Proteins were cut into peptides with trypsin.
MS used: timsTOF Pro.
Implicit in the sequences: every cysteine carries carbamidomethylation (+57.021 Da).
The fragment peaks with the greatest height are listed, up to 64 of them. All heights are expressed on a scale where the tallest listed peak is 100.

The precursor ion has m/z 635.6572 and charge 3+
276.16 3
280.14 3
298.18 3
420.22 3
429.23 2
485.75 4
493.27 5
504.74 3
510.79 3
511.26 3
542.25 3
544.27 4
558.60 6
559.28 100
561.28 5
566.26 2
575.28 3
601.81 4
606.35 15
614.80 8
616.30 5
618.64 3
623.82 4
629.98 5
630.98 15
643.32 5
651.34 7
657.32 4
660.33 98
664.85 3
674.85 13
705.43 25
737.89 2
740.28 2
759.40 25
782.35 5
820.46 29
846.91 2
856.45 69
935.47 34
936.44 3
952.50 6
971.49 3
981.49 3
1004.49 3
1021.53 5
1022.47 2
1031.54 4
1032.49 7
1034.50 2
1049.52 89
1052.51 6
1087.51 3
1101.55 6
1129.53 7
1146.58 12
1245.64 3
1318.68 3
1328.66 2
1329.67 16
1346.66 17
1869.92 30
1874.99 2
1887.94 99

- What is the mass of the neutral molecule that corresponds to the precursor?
  Using (m/z − 1.00728) × 3, the mass is 1903.950 Da.

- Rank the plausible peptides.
  HLLELVDDNPVTPGETR
ID confidence: 99%

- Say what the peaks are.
  * 276.16 = y2
* 559.28 = y5
* 280.14 = y5²⁺
* 660.33 = y6
* 759.40 = y7
* 856.45 = y8
* 485.75 = y9²⁺
* 493.27 = b4
* 606.35 = b5
* 705.43 = b6
* 820.46 = b7
* 935.47 = b8
* 1049.52 = b9
* 1146.58 = b10
* 1245.64 = b11
* 1346.66 = b12
* 542.25 = y5-NH3
* 420.22 = y8-NH3²⁺
* 952.50 = y9-H2O
* 1032.49 = b9-NH3
* 1129.53 = b10-NH3
* 614.80 = b11-NH3²⁺
* 1328.66 = b12-H2O
* 1329.67 = b12-NH3
* 664.85 = b12-H2O²⁺
* 1021.53 = a9
* 1318.68 = a12
* 629.98 = prec-NH3³⁺

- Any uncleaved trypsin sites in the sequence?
  None.

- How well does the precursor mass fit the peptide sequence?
  The m/z calculates to 635.6619, so the error is -7.4 ppm.

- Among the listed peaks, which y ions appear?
  y2, y5, y6, y7, y8 and y9.